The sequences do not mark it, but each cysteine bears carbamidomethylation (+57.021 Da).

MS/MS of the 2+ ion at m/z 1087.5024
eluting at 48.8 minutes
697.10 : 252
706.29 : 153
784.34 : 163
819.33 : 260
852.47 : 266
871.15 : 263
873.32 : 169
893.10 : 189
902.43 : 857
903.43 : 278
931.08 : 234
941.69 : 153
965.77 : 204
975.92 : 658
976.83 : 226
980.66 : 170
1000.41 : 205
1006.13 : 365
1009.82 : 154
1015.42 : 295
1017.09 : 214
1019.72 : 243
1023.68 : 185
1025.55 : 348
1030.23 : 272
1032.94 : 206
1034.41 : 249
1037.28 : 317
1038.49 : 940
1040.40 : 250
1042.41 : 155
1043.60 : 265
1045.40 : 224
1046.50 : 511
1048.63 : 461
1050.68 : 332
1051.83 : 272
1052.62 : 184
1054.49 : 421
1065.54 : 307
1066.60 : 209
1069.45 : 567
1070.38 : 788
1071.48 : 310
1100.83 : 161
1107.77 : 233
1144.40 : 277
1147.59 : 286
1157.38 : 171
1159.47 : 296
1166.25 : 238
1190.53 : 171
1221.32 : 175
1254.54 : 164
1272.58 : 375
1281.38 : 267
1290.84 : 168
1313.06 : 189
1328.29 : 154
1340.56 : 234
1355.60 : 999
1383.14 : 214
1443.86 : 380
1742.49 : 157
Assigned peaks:
706.29	y6
819.33	b8
873.32	y16^2+
902.43	y8
903.43	y8 M+1
931.08	y17^2+
1015.42	b10
1144.40	b11
1159.47	y10
1254.54	b12-H2O
1272.58	b12
1355.60	y12
Putative peptide: IAEDSSESPVEQPVDLESDK
Assignment confidence: good
Modifications: none
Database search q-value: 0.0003
Measured neutral mass: 2172.990 Da
Order taken from the database: I1-E3, S5-S8, P9-V10, P13-V14, D15-K20

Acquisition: Proteins were cut into peptides with trypsin. The fragments were produced by CID. MS2 resolution: low (0.5 m/z tolerance).